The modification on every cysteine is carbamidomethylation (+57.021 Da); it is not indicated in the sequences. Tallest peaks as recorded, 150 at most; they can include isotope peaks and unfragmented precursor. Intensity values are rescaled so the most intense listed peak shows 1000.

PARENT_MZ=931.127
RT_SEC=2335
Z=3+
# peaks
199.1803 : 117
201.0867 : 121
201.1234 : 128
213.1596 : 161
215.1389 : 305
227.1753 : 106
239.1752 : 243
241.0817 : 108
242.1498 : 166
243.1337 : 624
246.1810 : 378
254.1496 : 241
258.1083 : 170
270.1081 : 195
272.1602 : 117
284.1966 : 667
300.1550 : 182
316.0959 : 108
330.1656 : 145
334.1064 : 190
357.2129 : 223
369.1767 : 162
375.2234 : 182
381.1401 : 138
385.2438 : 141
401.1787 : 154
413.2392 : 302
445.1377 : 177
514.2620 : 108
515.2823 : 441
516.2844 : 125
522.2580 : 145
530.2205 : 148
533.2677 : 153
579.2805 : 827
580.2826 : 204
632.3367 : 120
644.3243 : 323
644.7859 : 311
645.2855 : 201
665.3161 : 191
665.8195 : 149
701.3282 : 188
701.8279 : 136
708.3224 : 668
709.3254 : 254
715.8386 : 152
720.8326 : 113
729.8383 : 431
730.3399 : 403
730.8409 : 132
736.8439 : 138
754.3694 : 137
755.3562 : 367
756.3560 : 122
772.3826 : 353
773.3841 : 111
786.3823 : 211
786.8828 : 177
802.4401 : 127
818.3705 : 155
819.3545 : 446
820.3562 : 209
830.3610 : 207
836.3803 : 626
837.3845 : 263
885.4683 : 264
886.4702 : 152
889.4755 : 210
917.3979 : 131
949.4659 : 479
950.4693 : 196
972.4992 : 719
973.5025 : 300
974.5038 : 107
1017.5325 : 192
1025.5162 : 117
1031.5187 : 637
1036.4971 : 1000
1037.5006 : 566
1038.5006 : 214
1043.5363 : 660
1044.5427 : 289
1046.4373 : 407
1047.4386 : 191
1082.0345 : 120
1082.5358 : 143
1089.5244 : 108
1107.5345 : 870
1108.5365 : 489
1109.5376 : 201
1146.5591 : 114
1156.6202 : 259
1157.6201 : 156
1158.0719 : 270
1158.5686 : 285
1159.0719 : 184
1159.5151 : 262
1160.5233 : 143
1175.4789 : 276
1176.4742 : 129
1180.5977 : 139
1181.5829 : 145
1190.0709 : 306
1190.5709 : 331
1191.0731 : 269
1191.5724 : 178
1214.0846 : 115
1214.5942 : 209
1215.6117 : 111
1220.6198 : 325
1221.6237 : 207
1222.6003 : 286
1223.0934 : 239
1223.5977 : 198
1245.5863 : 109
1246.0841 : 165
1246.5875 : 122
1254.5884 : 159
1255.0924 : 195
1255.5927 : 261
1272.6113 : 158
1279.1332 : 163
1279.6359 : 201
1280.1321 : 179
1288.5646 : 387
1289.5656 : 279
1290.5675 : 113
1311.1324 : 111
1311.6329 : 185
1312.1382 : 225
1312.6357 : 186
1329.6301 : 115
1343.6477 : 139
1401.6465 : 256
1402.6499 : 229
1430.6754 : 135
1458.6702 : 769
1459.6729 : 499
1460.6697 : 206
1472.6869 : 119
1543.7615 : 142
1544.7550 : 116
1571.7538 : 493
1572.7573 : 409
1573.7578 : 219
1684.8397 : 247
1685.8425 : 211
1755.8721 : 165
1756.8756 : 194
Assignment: AVIESENSVERDELLASLQEGM(+15.99)EVK
Chance of being right: 99%
Close rivals: none in contention
PTMs: oxidation on M22
Molecular formula: C116H195N31O46S
Intensity explained: 76%
Bond coverage: 18 of 24
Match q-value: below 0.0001
Organism: Aliivibrio salmonicida
Observed mass: 2790.359 Da
Peak identities: internal LL-CO 199.1803; internal SL 201.1234; internal VI 213.1596; internal IE-CO 215.1389; internal LL 227.1753; internal LQ 242.1498; internal IE 243.1337; y2 246.1810; internal LAS-H2O 254.1496; internal QE 258.1083; internal LAS 272.1602; b3 284.1966; internal EGM(+15.99)-H2O 316.0959; internal IES 330.1656; internal EGM(+15.99) 334.1064; y3-H2O 357.2129; y3 375.2234; a4 385.2438; internal ERD 401.1787; b4 413.2392; internal RDEL 514.2620; y5-CH4SO 515.2823; y5-CH4SO 13C 516.2844; y4 522.2580; internal ERDE 530.2205; y5 579.2805; y5 13C 580.2826; y6-CH4SO 644.3243; b12++ 665.3161; b12++ 13C 665.8195; y6 708.3224; y6 13C 709.3254; b13-H2O++ 720.8326; b13++ 729.8383; b13++ 13C 730.3399; b13++ 13C2 730.8409; y7-CH4SO 772.3826; y7-CH4SO 13C 773.3841; b14++ 786.3823; b14++ 13C 786.8828; y7-H2O 818.3705; y7-NH3 819.3545; y7-NH3 13C 820.3562; y7 836.3803; y7 13C 837.3845; y8-CH4SO 885.4683; y8-CH4SO 13C 886.4702; y8 949.4659; y8 13C 950.4693; y17-H2O++ 972.4992; y9 1036.4971; y9 13C 1037.5006; y9 13C2 1038.5006; y10-CH4SO 1043.5363; y10-CH4SO 13C 1044.5427; y19++ 1082.0345; y19++ 13C 1082.5358; y10-H2O 1089.5244; y10 1107.5345; y10 13C 1108.5365; y10 13C2 1109.5376; y20++ 1146.5591; y11-CH4SO 1156.6202; y11-CH4SO 13C 1157.6201; y21-CH4SO++ 1158.0719; y21-CH4SO++ 13C 1158.5686; y21-CH4SO++ 13C2 1159.0719; y21++ 1190.0709; y21++ 13C 1190.5709; y21++ 13C2 1191.0731; y21++ 13C3 1191.5724; b11 1214.5942; y11 1220.6198; y11 13C 1221.6237; y22-CH4SO++ 1222.6003; y22-CH4SO++ 13C 1223.0934; y22-CH4SO++ 13C2 1223.5977; y22-H2O++ 1245.5863; y22-H2O++ 13C 1246.0841; y22-H2O++ 13C2 1246.5875; y22++ 1254.5884; y22++ 13C 1255.0924; y22++ 13C2 1255.5927; y23-CH4SO++ 1279.1332; y23-CH4SO++ 13C 1279.6359; y23-CH4SO++ 13C2 1280.1321; y23++ 1311.1324; y23++ 13C 1311.6329; y23++ 13C2 1312.1382; y23++ 13C3 1312.6357; b12 1329.6301; a13 1430.6754; b13 1458.6702; b13 13C 1459.6729; b13 13C2 1460.6697; a14 1543.7615; a14 13C 1544.7550; b14 1571.7538; b14 13C 1572.7573; b14 13C2 1573.7578; b15 1684.8397; b15 13C 1685.8425; b16 1755.8721; b16 13C 1756.8756
Another precursor seems to contribute: VAEAEEEVKQIQEQYQSGLVTAGER, charge 3, m/z 931.13; its peaks: b3 300.1550; y5 533.2677; y6 632.3367; y8 802.4401; y9 889.4755; y10 1017.5325; y11 1180.5977

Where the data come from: The origin of the sample is Aliivibrio salmonicida LFI1238. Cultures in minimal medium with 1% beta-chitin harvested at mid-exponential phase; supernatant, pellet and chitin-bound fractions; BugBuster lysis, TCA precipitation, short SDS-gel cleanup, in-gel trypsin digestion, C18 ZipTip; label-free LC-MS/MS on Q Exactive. Sample details: strain: LFI1238; medium: minimal medium with 1% beta-chitin as sole carbon source; time: mid-exponential phase. Proteolysis was carried out with trypsin. Run on Q Exactive, fragmented with HCD.